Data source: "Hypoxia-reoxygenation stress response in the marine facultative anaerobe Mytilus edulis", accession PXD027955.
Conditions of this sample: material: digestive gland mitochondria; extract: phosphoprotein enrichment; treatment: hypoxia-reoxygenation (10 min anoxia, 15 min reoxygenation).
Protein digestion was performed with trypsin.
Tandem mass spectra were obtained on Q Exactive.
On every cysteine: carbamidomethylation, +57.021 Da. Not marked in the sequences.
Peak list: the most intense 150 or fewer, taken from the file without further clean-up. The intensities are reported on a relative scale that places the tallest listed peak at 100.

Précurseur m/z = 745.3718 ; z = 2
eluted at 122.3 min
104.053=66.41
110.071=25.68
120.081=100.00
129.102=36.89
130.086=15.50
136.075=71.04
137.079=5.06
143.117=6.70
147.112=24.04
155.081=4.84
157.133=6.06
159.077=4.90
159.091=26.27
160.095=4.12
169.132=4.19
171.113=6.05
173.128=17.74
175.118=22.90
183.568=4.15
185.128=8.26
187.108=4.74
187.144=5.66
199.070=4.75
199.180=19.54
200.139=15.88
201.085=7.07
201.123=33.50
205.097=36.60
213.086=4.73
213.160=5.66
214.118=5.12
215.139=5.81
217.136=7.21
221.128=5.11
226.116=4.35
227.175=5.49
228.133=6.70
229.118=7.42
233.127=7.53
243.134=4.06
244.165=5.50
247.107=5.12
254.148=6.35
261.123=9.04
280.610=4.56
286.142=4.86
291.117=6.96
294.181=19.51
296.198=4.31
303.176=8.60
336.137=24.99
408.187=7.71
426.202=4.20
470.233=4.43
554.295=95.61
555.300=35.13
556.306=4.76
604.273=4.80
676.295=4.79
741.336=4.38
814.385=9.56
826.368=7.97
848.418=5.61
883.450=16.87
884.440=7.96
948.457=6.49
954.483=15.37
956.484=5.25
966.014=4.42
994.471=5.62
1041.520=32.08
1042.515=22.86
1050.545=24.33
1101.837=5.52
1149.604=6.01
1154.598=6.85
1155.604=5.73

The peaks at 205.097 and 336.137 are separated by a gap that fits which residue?
The gap is 131.040, which matches methionine (M), residue mass 131.040.

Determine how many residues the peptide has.
13 residues in total.

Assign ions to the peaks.
147.112 y1, 294.181 y2, 554.295 y4, 883.450 y7, 954.483 y8, 1041.520 y9, 1154.598 y10, 205.097 b2, 336.137 b3, 129.102 y1-18, 130.086 y1-17, 159.077 int. SA, 173.128 int. LS-28, 201.123 int. LS, 215.139 int. LE-28, 233.127 int. PY-28, 243.134 int. LE, 261.123 int. PY, 408.187 int. PYF, 104.053 imm(M), 120.081 imm(F), 136.075 imm(Y), 137.079 imm(Y) M+1, 555.300 y4 M+1, 556.306 y4 M+2, 1042.515 y9 M+1, 1155.604 y10 M+1

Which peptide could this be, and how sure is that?
FGMLSASLEPYFK (99%)

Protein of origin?
GNPAT (MEDL_4526, A0A8S3Q2U0), residues 248 to 260; the same sequence is also encoded elsewhere (other genes: 1).

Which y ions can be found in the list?
y1, y2, y4, y7, y8, y9 and y10.

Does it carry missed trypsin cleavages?
Zero.

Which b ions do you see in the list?
b2 and b3.